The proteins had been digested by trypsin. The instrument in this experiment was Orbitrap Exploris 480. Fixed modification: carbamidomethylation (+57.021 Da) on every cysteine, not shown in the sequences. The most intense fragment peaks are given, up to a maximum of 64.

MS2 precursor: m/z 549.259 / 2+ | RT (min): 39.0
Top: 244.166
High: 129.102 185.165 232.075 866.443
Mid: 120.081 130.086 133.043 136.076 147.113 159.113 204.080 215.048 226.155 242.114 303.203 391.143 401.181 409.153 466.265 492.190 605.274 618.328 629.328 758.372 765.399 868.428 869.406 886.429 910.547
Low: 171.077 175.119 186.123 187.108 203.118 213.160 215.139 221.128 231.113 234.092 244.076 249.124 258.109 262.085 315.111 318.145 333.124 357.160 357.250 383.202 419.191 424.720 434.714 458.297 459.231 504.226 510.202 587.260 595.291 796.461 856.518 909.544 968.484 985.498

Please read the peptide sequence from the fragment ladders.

Precursor at m/z 549.259 and 2+, hence neutral mass 1096.503 Da.

Series: y; read from: C-terminus; start: water plus a proton (19.018):
y1 147.113: +128.095 = K
y2 244.166: +97.053 = P
y3 357.250: +113.084 = L/I
y4 458.297: +101.047 = T
y5 618.328: +160.031 = C(+57.02)
y6 765.399: +147.071 = F
y7 866.443: +101.044 = T
Remaining mass between the last y ion and MH+: 231.07 = a gap that may be A + C(+57.02) (this step gives no order)

b series, reading in from the N-terminus, initial value a proton (1.007):
b2 232.075: +231.068 = a gap that may be A + C(+57.02) (this step gives no order)
b3 333.124: +101.049 = T

That gives <gap 231.068>TFCTLPK; these steps do not settle the rest. Leu and Ile weigh the same, so both are written L.

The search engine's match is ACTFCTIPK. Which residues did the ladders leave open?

231.068: AC[Carbamidomethyl], 231.068 by calculation
The whole peptide comes to 1096.505 Da, against 1096.503 measured.

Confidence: almost certain
Annotated peaks:
120.081 → immonium F
129.102 → y1-H2O
130.086 → y1-NH3
133.043 → immonium C(cam)
147.113 → y1
204.080 → a2
226.155 → y2-H2O
232.075 → b2
244.166 → y2
315.111 → b3-H2O
333.124 → b3
357.250 → y3
383.202 → y6²⁺
391.143 → int. CTF-H2O
409.153 → int. CTF
424.720 → y7-H2O²⁺
458.297 → y4
510.202 → int. TFCT
618.328 → y5
765.399 → y6
866.443 → y7
Likely also present: LVQEYYGVK/2 at m/z 549.79, with b2 213.160, y3 303.203, y4 466.265, y5 629.328, y6 758.372, y7 886.429, y8 985.498